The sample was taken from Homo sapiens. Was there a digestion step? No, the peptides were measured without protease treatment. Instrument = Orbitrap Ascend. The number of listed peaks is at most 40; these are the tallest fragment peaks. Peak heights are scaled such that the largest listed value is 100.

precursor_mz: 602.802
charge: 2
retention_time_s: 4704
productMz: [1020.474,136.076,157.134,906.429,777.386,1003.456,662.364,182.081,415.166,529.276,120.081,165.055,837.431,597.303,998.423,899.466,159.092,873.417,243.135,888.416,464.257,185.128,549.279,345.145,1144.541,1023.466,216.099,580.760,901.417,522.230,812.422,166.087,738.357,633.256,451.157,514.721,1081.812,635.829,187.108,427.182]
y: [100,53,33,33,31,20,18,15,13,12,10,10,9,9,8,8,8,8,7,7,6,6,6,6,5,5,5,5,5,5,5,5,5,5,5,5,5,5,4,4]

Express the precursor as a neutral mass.
A neutral mass of 1203.589 Da follows from (m/z − 1.00728) × 2.

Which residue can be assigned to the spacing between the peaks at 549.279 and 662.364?
Difference 113.085, in line with leucine or isoleucine (L/I) (residue mass 113.084).

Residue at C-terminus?
Threonine, symbol T.

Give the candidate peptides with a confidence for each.
ALNEDLRSWT
Reliability: very strong

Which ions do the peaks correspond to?
- 549.279: y4
- 662.364: y5
- 777.386: y6
- 906.429: y7
- 1020.474: y8
- 185.128: b2
- 812.422: b7
- 899.466: b8
- 888.416: y7-H2O
- 1003.456: y8-NH3
- 157.134: a2
- 159.092: imm. W

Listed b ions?
b2, b7 and b8.

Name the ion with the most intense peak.
The ion at m/z 1020.474 is y8, corresponding to the last 8 residues (NEDLRSWT), charge 1+.

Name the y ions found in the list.
y4, y5, y6, y7 and y8.